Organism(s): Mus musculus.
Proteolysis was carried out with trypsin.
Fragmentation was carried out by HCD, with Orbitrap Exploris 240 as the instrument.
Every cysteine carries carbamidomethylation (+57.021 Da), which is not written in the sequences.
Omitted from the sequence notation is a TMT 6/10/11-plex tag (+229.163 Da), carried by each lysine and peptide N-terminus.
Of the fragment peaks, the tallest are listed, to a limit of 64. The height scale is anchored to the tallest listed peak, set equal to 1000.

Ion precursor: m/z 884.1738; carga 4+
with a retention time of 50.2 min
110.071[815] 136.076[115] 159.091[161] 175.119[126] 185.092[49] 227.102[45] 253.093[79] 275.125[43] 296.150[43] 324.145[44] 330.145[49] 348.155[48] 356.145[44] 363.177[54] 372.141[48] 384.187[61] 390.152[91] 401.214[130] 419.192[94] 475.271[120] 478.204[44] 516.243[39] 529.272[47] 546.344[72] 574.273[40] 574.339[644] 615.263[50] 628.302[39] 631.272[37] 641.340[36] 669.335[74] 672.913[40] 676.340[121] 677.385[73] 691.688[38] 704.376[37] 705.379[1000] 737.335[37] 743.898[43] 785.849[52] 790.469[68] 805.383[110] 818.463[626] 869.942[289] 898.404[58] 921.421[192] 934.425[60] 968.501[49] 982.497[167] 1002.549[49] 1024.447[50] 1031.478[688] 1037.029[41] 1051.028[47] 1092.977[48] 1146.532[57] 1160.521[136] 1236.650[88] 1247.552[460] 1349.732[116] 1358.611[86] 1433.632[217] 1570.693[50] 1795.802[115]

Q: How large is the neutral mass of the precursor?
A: M = (m/z − 1.00728) × 4 = 3532.666 Da.

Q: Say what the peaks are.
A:
175.119: y(1)
401.214: y(3)
529.272: y(4)
676.340: y(5)
805.383: y(6)
934.425: y(7)
1031.478: y(8)
516.243: y(8)++
1160.521: y(9)
1247.552: y(10)
1433.632: y(11)
1570.693: y(12)
785.849: y(12)++
1795.802: y(14)
898.404: y(14)++
1024.447: y(16)++
1092.977: y(17)++
1358.611: y(22)++
475.271: b(3)
574.339: b(4)
705.379: b(5)
818.463: b(6)
1002.549: b(8)
1236.650: b(10)
1349.732: b(11)
743.898: b(12)++
869.942: b(14)++
982.497: b(16)++
1051.028: b(17)++
384.187: y(3)-NH3
546.344: a(4)
677.385: a(5)
790.469: a(6)
185.092: int(PS)
227.102: int(EP)
253.093: int(HD)
275.125: int(HH)
296.150: int(HW-CO)
324.145: int(HW)
330.145: int(PSY-H2O)
348.155: int(PSY)
356.145: int(EPE)
363.177: int(PQH)
390.152: int(HHD)
419.192: int(STVM)
478.204: int(HDPQ)
631.272: int(PEEFQ)
669.335: int(PSYALH)
110.071: immonium H
136.076: immonium Y
159.091: immonium W

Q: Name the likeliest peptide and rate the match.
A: GSTVMIPSYALHHDPQHWSEPEEFQPER (confidence 99%)

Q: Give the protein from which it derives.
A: Cytochrome P450 3A11 (Cyp3a11, Q64459), residues 392 to 419.

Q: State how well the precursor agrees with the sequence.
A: The error is -0.3 ppm relative to the theoretical m/z of 884.1741.

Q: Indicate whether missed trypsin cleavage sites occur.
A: Missed sites: 0.

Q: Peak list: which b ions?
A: b3, b4, b5, b6, b8, b10, b11, b12, b14, b16 and b17.